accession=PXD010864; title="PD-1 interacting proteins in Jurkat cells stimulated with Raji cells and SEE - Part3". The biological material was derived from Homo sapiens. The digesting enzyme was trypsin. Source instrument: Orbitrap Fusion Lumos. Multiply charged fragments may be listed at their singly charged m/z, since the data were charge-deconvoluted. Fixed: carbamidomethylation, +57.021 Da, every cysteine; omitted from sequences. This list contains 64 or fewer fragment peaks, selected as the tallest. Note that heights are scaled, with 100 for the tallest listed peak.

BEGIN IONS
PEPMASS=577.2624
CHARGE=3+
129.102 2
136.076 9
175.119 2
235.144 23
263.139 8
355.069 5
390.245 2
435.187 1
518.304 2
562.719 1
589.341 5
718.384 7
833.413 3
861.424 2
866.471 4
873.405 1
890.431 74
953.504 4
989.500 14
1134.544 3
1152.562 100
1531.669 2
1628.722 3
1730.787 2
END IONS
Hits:
#1 TPNEEIDRQNDDQR (60%)
#2 another sequence or form (40%)
Fragment matches:
- y13, 1628.722
- y12, 1531.669
- y1, 175.119